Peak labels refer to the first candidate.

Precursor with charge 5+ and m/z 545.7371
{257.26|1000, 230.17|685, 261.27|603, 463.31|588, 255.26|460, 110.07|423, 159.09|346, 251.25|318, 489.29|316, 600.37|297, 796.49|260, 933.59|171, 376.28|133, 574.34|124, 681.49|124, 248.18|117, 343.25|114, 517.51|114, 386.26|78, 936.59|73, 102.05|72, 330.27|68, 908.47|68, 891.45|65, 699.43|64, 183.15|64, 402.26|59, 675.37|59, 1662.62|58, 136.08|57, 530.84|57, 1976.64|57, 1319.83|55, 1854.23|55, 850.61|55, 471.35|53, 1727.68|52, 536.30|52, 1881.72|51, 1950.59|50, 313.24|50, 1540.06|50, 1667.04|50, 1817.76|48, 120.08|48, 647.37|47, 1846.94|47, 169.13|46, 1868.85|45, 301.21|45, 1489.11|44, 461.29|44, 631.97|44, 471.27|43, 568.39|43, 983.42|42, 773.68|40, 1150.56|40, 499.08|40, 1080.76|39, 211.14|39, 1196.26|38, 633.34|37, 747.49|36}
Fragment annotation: 376.28 (y1), 463.31 (y2), 600.37 (y3), 699.43 (y4), 796.49 (y5), 301.21 (b1), 402.26 (b2), 489.29 (b3), 675.37 (b4), 891.45 (b6), 471.27 (b3-H2O), 461.29 (a3), 647.37 (a4), 574.34 (int(SEK[+229.1629])), 681.49 (int(K[+229.1629]PIL)), 102.05 (E immonium), 110.07 (H immonium), 159.09 (W immonium), 230.17 (intact tag)
Likeliest peptide: [+229.1629]-ATSWSEK[+229.1629]PILK[+229.1629]PVHSK[+229.1629], 0.99
Modified residues: a TMT 6/10/11-plex tag on the N-terminus, a TMT 6/10/11-plex tag on K7, a TMT 6/10/11-plex tag on K11 and a TMT 6/10/11-plex tag on K16
Elemental formula: C115[13C]16H214N26[15N]4O31
Theoretical neutral mass: 2723.6509 Da
Precursor mass error: -0.7 ppm
Intensity explained: 44%
Backbone bonds with an ion: 10 of 15
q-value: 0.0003
Measured neutral mass: 2723.649 Da

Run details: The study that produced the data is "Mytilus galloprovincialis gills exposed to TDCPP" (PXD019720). The sample is from Mytilus galloprovincialis. Recorded for this sample: run type: fraction series; material: gills; mixed conditions: control, solvent control (acetone) and TDCPP 10 µg/L at 7 and 28 days; extract: high pH reversed-phase peptide fraction; fraction: fraction 8. The digest was prepared with trypsin. For these measurements the instrument was LTQ Orbitrap Elite.